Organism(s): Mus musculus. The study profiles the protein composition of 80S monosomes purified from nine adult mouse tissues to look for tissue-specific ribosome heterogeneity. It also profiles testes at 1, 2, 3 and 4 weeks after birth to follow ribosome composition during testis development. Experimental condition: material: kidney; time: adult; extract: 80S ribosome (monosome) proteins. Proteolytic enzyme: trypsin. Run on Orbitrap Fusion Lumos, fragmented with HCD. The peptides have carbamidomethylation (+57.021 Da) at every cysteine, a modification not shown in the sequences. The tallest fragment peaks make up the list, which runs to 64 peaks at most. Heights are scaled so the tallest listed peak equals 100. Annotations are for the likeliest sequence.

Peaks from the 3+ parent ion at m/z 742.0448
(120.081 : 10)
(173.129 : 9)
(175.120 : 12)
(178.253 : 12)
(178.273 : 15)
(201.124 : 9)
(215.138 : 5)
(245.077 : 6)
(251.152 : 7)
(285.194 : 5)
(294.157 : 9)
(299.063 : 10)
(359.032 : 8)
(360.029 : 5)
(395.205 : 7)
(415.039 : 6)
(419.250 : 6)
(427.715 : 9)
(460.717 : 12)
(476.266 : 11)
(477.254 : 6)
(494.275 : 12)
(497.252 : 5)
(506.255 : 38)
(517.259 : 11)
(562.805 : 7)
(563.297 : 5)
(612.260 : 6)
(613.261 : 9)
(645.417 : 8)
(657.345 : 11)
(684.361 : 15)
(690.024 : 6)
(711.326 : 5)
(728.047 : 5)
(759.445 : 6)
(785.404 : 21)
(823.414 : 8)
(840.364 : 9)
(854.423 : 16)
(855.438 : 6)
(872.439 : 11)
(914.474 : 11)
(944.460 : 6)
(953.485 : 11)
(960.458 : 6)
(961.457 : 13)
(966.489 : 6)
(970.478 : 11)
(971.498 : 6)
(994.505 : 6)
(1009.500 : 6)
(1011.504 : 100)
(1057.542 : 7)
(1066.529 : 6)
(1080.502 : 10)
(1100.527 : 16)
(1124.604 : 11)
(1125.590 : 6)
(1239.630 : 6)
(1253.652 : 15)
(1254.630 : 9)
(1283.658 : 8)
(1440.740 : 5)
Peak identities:
  175.12 y1 +R
  419.25 y3 +ML
  684.36 y5 +HQ
  1011.50 y8 +PET
  506.26 y8(2+)
  1124.60 y9 +L
  562.81 y9(2+)
  1253.65 y10 +E
  294.16 b2 +(carb)-LH
  395.21 b3 +T
  494.28 b4 +V
  657.35 b5 +Y
  785.40 b6 +Q
  872.44 b7 +S
  971.50 b8 +V
  1100.53 b9 +E
  497.25 y8-18(2+)
  476.27 b4-18
  854.42 b7-18
  427.72 b7-18(2+)
  953.49 b8-18
  477.25 b8-18(2+)
  960.46 b16-17(2+)
  173.13 internal-TV-28
  201.12 internal-TV
Top candidate: (carb)-LHTVYQSVELPETHQMLR (85%); alternatively something unlisted (15%)
Mods: carbamylation on the N-terminus; Formula: C97H154N28O30S; Precursor mass error: +0.9 ppm; Share of listed intensity explained: 56%; Backbone bonds with an ion: 12 of 17; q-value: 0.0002; Protein: Short-chain specific acyl-CoA dehydrogenase, mitochondrial (Acads, Q07417); Organism: Mus musculus; Observed mass: 2223.113 Da; Order taken from the database: L1-H2, P11-T13, H14-Q15, M16-L17